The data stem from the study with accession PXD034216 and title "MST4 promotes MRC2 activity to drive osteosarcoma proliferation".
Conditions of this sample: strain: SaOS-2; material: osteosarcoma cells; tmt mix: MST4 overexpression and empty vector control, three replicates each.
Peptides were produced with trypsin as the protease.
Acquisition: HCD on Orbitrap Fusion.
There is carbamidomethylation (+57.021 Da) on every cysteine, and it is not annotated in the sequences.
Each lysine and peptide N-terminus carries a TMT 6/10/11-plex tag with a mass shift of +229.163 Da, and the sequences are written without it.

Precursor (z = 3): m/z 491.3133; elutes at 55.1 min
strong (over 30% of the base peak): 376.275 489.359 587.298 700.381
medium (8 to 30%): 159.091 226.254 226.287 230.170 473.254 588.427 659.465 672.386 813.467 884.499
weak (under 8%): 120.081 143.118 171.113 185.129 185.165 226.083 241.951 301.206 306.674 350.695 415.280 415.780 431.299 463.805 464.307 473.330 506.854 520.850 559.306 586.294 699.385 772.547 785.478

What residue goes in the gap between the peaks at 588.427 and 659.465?
The spacing of 71.038 matches alanine (A), whose residue mass is 71.037.

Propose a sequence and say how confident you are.
1) AGDNILAVLK - 99%

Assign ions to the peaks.
376.275  y(1) +K
489.359  y(2) +L
588.427  y(3) +V
659.465  y(4) +A
772.547  y(5) +L
301.206  b(1) +A
473.254  b(3) +GD
587.298  b(4) +N
700.381  b(5) +I
813.467  b(6) +L
884.499  b(7) +A
559.306  a(4)
672.386  a(5)
143.118  AV-CO internal
171.113  AV internal
185.129  LA internal
230.170  tag ion

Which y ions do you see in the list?
y1, y2, y3, y4 and y5.